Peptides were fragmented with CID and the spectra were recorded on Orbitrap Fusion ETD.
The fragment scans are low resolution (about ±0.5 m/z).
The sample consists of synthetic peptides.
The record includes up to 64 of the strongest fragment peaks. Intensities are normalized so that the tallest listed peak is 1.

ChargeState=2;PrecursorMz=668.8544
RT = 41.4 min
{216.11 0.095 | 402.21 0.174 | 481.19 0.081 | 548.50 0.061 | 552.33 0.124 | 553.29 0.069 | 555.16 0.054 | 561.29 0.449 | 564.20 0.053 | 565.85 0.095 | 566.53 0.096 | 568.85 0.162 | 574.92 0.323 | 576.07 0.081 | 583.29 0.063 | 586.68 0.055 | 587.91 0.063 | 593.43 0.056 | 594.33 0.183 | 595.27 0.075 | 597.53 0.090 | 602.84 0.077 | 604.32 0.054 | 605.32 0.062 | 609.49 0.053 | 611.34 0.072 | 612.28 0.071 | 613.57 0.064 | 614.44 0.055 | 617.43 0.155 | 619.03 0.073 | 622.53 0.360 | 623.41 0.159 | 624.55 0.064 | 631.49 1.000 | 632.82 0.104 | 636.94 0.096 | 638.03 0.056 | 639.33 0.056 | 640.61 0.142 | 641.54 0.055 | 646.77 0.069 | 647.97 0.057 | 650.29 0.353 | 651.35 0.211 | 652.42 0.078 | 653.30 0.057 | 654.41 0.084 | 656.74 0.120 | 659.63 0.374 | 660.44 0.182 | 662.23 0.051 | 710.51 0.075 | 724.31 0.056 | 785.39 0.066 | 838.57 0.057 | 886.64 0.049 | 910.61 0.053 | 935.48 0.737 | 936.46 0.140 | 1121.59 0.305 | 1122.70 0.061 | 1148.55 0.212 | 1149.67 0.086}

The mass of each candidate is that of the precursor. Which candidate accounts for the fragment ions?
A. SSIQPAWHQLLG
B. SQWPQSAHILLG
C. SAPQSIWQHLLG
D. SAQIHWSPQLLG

SQWPQSAHILLG, candidate B. Series b and y, matched ions: 3 for A, 13 for B, 3 for C and 4 for D.

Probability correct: 99%
Explained peaks: 216.11 = b2; 402.21 = b3; 481.19 = b4-H2O; 552.33 = y5; 561.29 = y10²⁺; 574.92 = b10²⁺; 605.32 = y6-H2O; 623.41 = y6; 624.55 = y6+i; 631.49 = b11²⁺; 659.63 = precursor-H2O²⁺; 710.51 = y7; 785.39 = b7; 838.57 = y8; 935.48 = y9; 936.46 = y9+i; 1121.59 = y10; 1122.70 = y10+i; 1148.55 = b10; 1149.67 = b10+i